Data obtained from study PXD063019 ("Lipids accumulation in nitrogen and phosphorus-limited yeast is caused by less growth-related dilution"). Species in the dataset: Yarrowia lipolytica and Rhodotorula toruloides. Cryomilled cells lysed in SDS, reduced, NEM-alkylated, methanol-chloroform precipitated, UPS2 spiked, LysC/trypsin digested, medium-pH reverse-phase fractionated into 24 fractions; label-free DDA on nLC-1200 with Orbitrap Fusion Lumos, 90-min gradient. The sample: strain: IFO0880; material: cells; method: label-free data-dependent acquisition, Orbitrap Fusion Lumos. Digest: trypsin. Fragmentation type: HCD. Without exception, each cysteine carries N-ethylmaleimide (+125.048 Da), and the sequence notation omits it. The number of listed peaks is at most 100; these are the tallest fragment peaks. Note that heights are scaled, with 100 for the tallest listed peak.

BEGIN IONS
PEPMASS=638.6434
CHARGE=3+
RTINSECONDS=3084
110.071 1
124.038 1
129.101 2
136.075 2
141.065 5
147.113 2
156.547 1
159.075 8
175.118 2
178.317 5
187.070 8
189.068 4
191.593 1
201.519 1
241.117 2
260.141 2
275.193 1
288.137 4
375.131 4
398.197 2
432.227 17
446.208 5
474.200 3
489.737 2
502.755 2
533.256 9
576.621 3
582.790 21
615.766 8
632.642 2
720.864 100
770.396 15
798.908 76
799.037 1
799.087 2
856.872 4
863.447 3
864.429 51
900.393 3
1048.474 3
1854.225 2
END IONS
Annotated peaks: [(175.12, "y1 +R"), (863.45, "y7"), (432.23, "y7 2+"), (489.74, "y8 2+ +D"), (533.26, "y9 2+ +S"), (582.79, "y10 2+ +V"), (720.86, "y12 2+ +YL"), (770.40, "y13 2+ +V"), (798.91, "y14 2+ +G"), (864.43, "y15 2+ +M"), (576.62, "y15 3+"), (187.07, "b2 +GE"), (375.13, "b4 +MG"), (474.20, "b5 +V"), (1048.47, "y9-NH3"), (159.08, "a2"), (446.21, "a5"), (632.64, "p-H2O 3+"), (189.07, "int(MG)"), (288.14, "int(MGV)"), (136.08, "immonium Y")]
Assignment: GEMGVYLVSDGTNRPYR
Certainty: near certain, 99%
Calculated mass: 1912.9101 Da
Precursor mass error: -0.9 ppm
Intensity explained: 87%